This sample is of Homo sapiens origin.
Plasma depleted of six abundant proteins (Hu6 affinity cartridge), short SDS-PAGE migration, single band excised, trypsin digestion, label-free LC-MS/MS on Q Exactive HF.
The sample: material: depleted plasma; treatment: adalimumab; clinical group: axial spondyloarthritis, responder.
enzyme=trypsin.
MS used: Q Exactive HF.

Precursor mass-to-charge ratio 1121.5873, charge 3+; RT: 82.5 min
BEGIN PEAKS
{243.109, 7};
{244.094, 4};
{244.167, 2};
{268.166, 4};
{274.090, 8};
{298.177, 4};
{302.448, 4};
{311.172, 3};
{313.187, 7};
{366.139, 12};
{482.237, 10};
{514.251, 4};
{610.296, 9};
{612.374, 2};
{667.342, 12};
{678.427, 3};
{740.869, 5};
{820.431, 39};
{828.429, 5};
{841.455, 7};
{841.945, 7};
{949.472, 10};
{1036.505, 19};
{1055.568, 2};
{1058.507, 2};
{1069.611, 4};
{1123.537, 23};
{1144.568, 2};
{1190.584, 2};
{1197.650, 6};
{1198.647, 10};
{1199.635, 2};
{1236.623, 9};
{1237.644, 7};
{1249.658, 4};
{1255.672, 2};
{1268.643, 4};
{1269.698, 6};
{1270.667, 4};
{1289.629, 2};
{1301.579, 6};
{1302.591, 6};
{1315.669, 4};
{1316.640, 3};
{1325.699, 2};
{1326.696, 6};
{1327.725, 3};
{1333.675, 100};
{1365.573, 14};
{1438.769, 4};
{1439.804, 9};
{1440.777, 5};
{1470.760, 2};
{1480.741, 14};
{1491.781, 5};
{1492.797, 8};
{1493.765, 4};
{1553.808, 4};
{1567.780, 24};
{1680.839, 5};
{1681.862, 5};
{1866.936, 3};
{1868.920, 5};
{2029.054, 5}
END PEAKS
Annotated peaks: 482.24 [y4], 610.30 [y5 +Q], 820.43 [y7 +PI], 949.47 [y8 +E], 1036.51 [y9 +S], 1123.54 [y10 +S], 1236.62 [y11 +L], 1333.68 [y12 +P], 667.34 [y12 2+], 1480.74 [y13 +F], 740.87 [y13 2+], 1567.78 [y14 +S], 1680.84 [y15 +L], 313.19 [b3 +IAQ], 828.43 [b7], 1069.61 [b9 +KL], 1198.65 [b10 +E], 1269.70 [b11 +A], 1326.70 [b12 +G], 1439.80 [b13 +I], 1553.81 [b14 +N], 1681.86 [b15 +Q], 841.46 [b15 2+], 2029.05 [b18 +LSF], 1440.78 [b26 2+], 1315.67 [y12-H2O], 1316.64 [y12-NH3], 243.11 [internal-NQ], 298.18 [internal-PLS], 514.25 [internal-PLSSE]
Putative peptide: IAQWQ(deam)SLKLEAGINQLSFPLSSEPIQGSYR picked at isotope +1
Certainty: probable
Formula: C152H237N39O47
Intensity explained: 71%
Bonds covered: 19 of 29
Protein match: Pregnancy zone protein (PZP, P20742)
Position in protein: 174-203
Neutral mass: 3361.740 Da (M+1 peak)
Residues whose order the peaks leave open: I1-Q3, W4-L7, K8-L9, P24-I25, G27-R30